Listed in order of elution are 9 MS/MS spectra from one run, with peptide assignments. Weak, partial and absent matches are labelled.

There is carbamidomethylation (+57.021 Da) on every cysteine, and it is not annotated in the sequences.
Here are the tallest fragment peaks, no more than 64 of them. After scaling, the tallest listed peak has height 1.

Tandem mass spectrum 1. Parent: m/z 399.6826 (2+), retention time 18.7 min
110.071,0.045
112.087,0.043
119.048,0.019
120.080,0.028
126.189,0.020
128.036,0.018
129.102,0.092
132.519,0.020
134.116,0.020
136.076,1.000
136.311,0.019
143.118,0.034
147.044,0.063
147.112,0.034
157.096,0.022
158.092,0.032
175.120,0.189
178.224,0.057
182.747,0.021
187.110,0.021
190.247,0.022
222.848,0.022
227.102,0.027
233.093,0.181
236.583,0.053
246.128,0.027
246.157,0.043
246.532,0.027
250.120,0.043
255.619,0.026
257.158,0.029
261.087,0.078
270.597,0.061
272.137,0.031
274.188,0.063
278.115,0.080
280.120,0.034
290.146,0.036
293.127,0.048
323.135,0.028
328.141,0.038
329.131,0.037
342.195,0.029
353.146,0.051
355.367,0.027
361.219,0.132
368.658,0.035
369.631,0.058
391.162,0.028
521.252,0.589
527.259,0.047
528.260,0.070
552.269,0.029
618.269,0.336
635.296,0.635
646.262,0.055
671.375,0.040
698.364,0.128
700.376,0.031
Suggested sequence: YNAAM[Oxidation]GR (confidence 75%)
Observed mass: 797.351 Da
Explained peaks: R-NH3 immonium 112.087 | Y immonium 136.076 | y1-NH3 158.092 | y1 175.120 | a2 250.120 | b2-NH3 261.087 | b2 278.115 | precursor-NH3(2+) 391.162 | y5 521.252 | y6-NH3 618.269 | y6 635.296

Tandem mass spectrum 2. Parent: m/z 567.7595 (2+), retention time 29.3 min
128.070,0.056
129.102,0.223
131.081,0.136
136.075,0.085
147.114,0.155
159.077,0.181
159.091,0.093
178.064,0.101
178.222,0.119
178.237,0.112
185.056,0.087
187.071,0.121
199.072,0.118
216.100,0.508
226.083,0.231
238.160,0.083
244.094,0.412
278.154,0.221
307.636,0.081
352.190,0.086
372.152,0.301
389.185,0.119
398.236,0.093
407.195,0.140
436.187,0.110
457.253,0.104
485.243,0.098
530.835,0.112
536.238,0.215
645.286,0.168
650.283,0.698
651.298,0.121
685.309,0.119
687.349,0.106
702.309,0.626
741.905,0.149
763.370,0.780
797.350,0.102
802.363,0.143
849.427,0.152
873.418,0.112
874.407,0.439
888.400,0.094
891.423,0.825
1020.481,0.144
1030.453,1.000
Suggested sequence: NEQINEEMK (confidence 99%)
Modified residues: none
Precursor error: +1.9 ppm
Explained intensity: 55%
Observed mass: 1133.504 Da
Explained peaks: y1-H2O 129.102 | y1 147.114 | a2 216.100 | b2-H2O 226.083 | b2 244.094 | y2 278.154 | b3 372.152 | y3-H2O 389.185 | y3 407.195 | b4 485.243 | y4 536.238 | y5 650.283 | y6 763.370 | y7-H2O 873.418 | y7-NH3 874.407 | y7 891.423 | y8 1020.481

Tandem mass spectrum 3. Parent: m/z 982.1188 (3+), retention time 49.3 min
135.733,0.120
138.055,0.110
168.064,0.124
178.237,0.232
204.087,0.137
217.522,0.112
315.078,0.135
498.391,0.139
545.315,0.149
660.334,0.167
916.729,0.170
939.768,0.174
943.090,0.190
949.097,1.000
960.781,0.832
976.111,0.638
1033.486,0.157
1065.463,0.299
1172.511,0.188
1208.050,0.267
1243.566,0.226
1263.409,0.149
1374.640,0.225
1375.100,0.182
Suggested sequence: VPFDAATLHTSTAMAAQHGM[Oxidation]DDDGRGQK (confidence 35%) / VPFDAATLHTSTAM[Oxidation]AAQHGMDDDGRGQK (confidence 20%)
Observed mass: 2943.335 Da
Explained peaks (first sequence): y5 545.315 | y6 660.334 | y27(3+) 949.097 | precursor-CH4SO(3+) 960.781 | precursor-H2O(3+) 976.111 | y20(2+) 1065.463 | y22(2+) 1172.511 | y23(2+) 1208.050 | y24(2+) 1243.566

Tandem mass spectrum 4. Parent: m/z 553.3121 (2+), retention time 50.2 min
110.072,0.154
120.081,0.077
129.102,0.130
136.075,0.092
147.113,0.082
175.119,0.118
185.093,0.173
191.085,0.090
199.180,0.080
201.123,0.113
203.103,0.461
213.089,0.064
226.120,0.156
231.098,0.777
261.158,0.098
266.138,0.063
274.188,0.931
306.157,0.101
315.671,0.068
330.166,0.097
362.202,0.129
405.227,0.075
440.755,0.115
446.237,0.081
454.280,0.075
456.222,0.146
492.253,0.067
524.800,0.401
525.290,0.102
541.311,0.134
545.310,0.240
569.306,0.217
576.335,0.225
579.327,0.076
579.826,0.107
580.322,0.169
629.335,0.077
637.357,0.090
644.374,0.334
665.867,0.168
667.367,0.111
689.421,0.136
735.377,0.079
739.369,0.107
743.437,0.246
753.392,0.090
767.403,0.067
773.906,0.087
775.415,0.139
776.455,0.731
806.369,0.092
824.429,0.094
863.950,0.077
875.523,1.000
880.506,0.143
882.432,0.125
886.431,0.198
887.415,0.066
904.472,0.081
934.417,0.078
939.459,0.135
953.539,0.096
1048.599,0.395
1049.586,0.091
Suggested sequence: TEVSLTLTNK (confidence 99%)
Modified residues: none
Precursor error: +6.3 ppm
Explained intensity: 34%
Observed mass: 1104.610 Da
Explained peaks: y1-H2O 129.102 | y1 147.113 | a2 203.103 | b2-H2O 213.089 | b2 231.098 | y2 261.158 | b3 330.166 | y3 362.202 | y5 576.335 | y6 689.421 | y7 776.455 | y8 875.523

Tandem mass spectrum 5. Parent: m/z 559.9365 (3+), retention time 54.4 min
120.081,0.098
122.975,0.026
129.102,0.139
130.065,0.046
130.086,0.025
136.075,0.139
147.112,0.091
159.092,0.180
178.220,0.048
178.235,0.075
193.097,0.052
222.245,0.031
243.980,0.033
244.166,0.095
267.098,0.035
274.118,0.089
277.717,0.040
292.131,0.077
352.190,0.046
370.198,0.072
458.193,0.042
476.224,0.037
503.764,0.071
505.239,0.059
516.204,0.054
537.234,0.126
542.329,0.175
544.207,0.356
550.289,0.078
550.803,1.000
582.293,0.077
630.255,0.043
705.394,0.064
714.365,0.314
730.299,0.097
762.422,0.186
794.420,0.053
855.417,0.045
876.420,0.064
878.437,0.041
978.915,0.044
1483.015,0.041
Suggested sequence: SPGSESQGWGYGLQPK (confidence 90%)
Modified residues: none
Precursor error: +4.9 ppm
Explained intensity: 27%
Observed mass: 1676.788 Da
Explained peaks: y1-H2O 129.102 | y1-NH3 130.086 | Y immonium 136.075 | y1 147.112 | W immonium 159.092 | y2 244.166 | b5 458.193 | y5 542.329 | y6 705.394 | b8 730.299 | y7 762.422

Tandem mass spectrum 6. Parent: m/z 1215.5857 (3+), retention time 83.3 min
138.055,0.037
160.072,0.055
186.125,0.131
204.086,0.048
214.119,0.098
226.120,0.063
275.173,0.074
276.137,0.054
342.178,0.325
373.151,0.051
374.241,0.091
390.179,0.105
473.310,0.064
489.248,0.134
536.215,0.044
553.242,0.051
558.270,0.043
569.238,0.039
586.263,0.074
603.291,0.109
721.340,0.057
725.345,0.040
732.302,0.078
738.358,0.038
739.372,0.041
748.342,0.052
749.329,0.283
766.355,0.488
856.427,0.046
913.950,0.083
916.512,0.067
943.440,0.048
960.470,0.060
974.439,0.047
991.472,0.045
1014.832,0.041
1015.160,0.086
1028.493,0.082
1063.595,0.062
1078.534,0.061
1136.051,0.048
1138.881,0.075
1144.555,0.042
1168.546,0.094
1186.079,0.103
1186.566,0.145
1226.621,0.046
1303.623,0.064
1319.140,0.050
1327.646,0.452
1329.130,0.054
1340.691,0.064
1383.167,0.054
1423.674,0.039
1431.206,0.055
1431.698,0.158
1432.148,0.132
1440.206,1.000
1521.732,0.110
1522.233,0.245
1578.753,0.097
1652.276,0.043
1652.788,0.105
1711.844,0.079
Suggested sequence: NVQFNYPQASVTDVTQNNFHNYFGGSEIVVAGK (confidence 90%)
Modified residues: none
Precursor error: +0.6 ppm
Explained intensity: 70%
Observed mass: 3643.735 Da
Explained peaks: a2 186.125 | b2 214.119 | int. PQ 226.120 | y3 275.173 | int. QF 276.137 | b3 342.178 | y4 374.241 | int. QFN 390.179 | y5 473.310 | b4 489.248 | int. QFNY 553.242 | b5-NH3 586.263 | b5 603.291 | a6 738.358 | y14(2+) 739.372 | b6-H2O 748.342 | b6-NH3 749.329 | b6 766.355 | y10 916.512 | b8-NH3 974.439 | b8 991.472 | y31(3+) 1144.555 | y25-NH3(2+) 1319.140 | y25(2+) 1327.646 | y13 1340.691 | y26-NH3(2+) 1383.167 | y27-H2O(2+) 1431.206 | y27-NH3(2+) 1431.698 | y27(2+) 1440.206 | y28(2+) 1521.732 | y28(2+) 13C 1522.233 | y29(2+) 1578.753

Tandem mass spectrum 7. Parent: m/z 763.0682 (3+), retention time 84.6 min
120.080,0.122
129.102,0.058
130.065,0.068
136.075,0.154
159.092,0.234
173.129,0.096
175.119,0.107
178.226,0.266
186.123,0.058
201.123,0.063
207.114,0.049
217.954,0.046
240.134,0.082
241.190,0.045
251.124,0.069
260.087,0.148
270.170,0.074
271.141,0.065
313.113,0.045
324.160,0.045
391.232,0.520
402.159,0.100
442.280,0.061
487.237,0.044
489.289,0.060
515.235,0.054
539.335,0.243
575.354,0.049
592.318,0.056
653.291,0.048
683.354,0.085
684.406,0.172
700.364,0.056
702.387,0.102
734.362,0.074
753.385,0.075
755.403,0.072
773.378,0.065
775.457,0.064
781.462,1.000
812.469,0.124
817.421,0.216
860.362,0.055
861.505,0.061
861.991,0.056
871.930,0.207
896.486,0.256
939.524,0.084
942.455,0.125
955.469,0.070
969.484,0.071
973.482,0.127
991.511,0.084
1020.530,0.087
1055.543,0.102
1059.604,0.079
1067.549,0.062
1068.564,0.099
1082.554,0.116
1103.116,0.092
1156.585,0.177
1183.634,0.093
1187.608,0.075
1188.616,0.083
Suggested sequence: VTGLTTSTTELTWDPPVLAER (confidence 90%)
Modified residues: none
Precursor error: +3.7 ppm
Explained intensity: 42%
Observed mass: 2286.183 Da
Explained peaks: W immonium 159.092 | a2 173.129 | y1 175.119 | b2 201.123 | b3-H2O 240.134 | y7(2+) 391.232 | y10(2+) 592.318 | y6 684.406 | y7 781.462 | y8 896.486 | b10-H2O 973.482 | b10 991.511 | y9 1082.554 | y10 1183.634 | b12-H2O 1187.608 | b12-H2O 13C 1188.616

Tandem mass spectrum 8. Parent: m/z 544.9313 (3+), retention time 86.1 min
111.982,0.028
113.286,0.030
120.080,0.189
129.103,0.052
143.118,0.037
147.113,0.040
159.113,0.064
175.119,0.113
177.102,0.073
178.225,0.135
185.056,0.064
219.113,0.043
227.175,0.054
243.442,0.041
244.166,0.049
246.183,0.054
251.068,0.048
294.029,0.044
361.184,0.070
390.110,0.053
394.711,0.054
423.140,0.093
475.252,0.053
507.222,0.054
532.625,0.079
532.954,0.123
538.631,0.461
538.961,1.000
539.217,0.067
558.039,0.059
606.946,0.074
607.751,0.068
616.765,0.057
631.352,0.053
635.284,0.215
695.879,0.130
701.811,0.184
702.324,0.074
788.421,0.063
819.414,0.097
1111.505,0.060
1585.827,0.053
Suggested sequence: GFFAVYEAICGGDVK (confidence 90%)
Modified residues: only the fixed ones
Precursor error: +4.1 ppm
Explained intensity: 19%
Observed mass: 1631.772 Da
Explained peaks: F immonium 120.080 | y1-H2O 129.103 | y1 147.113 | a2 177.102 | y2 246.183 | y5 475.252 | y6 635.284 | y8 819.414 | y10 1111.505

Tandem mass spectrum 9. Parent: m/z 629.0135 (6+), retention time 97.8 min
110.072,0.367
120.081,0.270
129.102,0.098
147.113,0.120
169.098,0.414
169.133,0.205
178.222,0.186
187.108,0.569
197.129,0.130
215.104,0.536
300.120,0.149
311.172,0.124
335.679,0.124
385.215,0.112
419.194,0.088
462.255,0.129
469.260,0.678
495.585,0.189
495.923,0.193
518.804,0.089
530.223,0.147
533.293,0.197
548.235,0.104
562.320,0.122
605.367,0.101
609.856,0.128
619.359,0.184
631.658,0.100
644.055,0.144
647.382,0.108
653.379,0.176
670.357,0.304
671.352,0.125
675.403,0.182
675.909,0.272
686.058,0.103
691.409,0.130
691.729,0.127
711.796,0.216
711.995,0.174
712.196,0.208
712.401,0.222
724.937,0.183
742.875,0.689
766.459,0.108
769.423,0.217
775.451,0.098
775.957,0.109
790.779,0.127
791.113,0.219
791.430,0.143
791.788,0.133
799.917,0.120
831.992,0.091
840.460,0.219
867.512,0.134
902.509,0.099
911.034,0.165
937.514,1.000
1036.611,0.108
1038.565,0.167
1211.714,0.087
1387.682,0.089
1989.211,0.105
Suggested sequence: VDPVNFKLLSHSLLVTLASHLPSDFTPAVHASLDK (confidence 90%)
Modified residues: none
Precursor error: +3.3 ppm
Explained intensity: 59%
Observed mass: 3768.037 Da
Explained peaks: H immonium 110.072 | F immonium 120.081 | y1-H2O 129.102 | y1 147.113 | int. PA 169.098 | int. PV-CO 169.133 | a2 187.108 | int. PV 197.129 | b2 215.104 | int. PSD 300.120 | int. PVN 311.172 | y6(2+) 335.679 | y7(2+) 385.215 | y4 462.255 | y9(2+) 469.260 | y14(3+) 495.585 | y14(3+) 13C 495.923 | y5 533.293 | int. PSDFT 548.235 | y18(3+) 631.658 | y6 670.357 | y14(2+) 742.875 | y7 769.423 | b15(2+) 831.992 | y8 840.460 | y9 937.514 | y10 1038.565 | y13 1387.682

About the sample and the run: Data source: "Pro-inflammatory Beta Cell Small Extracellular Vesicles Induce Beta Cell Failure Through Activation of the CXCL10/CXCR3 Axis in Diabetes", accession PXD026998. This one is from Mus musculus. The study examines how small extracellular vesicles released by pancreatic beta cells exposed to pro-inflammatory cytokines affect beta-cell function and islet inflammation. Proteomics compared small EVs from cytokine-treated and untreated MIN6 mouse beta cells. The sample: strain: MIN6; material: small extracellular vesicles from beta cells. Digestion protease: trypsin. MS instrument: Orbitrap Fusion Lumos | fragmentation: HCD.